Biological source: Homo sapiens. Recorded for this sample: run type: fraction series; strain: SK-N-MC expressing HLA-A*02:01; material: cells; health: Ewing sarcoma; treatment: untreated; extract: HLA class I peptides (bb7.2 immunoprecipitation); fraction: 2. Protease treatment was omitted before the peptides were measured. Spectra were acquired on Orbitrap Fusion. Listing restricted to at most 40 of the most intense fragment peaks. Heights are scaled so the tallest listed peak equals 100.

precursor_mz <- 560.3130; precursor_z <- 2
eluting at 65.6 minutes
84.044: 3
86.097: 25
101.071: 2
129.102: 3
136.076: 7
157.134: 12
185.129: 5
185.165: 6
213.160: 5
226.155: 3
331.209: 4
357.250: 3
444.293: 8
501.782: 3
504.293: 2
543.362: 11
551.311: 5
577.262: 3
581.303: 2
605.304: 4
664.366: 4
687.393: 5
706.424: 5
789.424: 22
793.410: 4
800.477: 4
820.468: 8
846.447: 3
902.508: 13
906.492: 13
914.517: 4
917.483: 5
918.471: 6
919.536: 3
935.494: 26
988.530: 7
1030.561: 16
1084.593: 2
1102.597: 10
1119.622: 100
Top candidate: ALDNYVIRGV [0.99]
Elemental formula: C50H82N14O15; Calculated monoisotopic mass: 1118.6084 Da; Mass error: +2.7 ppm; Protein match: Propionyl-CoA carboxylase alpha chain, mitochondrial (PCCA, P05165); Residues: 469-478; Measured neutral mass: 1118.611 Da
Annotation: y3 331.209, y4 444.293, y5 543.362, y6 706.424, y7 820.468, y8 935.494, b2 185.129, b5 577.262, y8-H2O 917.483, y8-NH3 918.471, y9-H2O 1030.561, a2 157.134, parent-H2O^2 551.311, parent 1119.622, internal VI-CO 185.165, internal VI 213.160, imm(L/I) 86.097, imm(Y) 136.076